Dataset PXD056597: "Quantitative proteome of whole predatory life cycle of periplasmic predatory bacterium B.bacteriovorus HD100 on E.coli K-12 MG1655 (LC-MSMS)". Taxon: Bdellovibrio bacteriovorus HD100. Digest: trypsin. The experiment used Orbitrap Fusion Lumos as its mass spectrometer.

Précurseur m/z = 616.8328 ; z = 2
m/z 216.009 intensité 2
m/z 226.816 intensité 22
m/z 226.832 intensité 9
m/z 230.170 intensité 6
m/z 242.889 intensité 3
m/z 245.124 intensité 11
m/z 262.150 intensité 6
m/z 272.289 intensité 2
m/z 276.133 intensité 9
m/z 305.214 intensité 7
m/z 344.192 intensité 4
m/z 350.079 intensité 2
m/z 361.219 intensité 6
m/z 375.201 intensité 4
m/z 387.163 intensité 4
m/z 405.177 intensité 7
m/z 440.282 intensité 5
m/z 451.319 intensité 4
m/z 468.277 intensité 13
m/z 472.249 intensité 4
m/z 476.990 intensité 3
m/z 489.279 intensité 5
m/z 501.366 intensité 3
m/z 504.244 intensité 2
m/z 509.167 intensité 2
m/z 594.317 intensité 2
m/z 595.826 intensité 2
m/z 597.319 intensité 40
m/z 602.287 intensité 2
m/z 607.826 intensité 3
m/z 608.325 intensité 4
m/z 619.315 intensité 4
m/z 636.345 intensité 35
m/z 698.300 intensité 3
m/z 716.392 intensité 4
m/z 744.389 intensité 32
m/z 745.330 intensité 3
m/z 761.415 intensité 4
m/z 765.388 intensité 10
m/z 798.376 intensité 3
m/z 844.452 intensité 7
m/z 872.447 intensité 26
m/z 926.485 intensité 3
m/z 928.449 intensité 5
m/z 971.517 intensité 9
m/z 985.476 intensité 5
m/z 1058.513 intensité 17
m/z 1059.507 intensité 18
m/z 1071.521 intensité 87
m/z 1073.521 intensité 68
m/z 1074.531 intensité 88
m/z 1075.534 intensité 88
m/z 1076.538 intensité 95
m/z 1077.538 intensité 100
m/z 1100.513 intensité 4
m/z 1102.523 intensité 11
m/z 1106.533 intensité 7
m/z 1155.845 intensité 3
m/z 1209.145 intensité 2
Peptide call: (+304.21)-YEFQVSR
P(correct): 99%
Could also be: none
Modifications: a TMTpro tag on the N-terminus | Theoretical neutral mass: 1231.6522 Da | Precursor error: -0.9 ppm | Intensity explained: 27% | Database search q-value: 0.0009 | Source protein: FecR protein domain-containing protein (Bd3031, Q6MIW4) | Taxon: Bdellovibrio bacteriovorus | Measured neutral mass: 1231.651 Da | Order not fixed by the main ion series: S6-R7
Peak identities:
y(2)-NH3 245.12
y(2) 262.15
intact tag 305.21
y(3)-NH3 344.19
y(3) 361.22
internal FQV 375.20
internal EFQ-H2O 387.16
internal EFQ 405.18
a(1) 440.28
b(1) 468.28
y(4)-NH3 472.25
y(4) 489.28
internal EFQV 504.24
b(2) 597.32
precursor-H2O(2+) 607.83
precursor-NH3(2+) 608.33
y(5)-NH3 619.32
y(5) 636.35
a(3) 716.39
b(3) 744.39
y(6) 765.39
a(4) 844.45
b(4) 872.45
b(5) 971.52